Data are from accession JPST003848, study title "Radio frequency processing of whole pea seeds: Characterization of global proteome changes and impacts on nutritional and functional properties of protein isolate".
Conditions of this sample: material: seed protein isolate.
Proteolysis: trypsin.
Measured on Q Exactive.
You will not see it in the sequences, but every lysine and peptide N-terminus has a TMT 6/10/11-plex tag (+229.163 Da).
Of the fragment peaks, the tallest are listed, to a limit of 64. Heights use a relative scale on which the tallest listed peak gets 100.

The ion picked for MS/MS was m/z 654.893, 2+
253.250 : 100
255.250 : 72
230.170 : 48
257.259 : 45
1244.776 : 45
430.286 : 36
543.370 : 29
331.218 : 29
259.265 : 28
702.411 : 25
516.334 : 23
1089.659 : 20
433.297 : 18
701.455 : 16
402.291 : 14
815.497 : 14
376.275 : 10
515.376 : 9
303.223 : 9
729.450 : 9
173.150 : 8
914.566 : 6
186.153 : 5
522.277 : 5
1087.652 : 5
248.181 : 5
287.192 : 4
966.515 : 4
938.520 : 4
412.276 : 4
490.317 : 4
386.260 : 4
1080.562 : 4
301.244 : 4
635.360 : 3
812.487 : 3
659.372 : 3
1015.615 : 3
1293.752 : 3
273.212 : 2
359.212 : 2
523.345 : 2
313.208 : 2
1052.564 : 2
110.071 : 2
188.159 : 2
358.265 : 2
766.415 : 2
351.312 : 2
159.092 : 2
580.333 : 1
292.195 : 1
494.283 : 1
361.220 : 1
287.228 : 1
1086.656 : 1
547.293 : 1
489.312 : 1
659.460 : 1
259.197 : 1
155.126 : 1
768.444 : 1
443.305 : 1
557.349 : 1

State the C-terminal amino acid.
Lysine, symbol K.

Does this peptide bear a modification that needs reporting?
Yep: oxidation on M5.

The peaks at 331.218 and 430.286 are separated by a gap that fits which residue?
The difference is 99.068, which corresponds to valine (V), residue mass 99.068.

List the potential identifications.
TVIWM(ox)GK (prob. 99%)

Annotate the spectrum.
376.275 y1, 433.297 y2, 580.333 y3, 766.415 y4, 331.218 b1, 430.286 b2, 543.370 b3, 729.450 b4, 358.265 y1-H2O, 516.334 y3-CH4SO, 702.411 y4-CH4SO, 815.497 y5-CH4SO, 914.566 y6-CH4SO, 412.276 b2-H2O, 812.487 b5-CH4SO, 303.223 a1, 402.291 a2, 515.376 a3, 701.455 a4, 159.092 immonium W, 230.170 intact tag

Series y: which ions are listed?
y1, y2, y3 and y4.

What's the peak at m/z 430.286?
The signal at m/z 430.286 corresponds to b2, namely the first 2 residues (TV), charge 1+.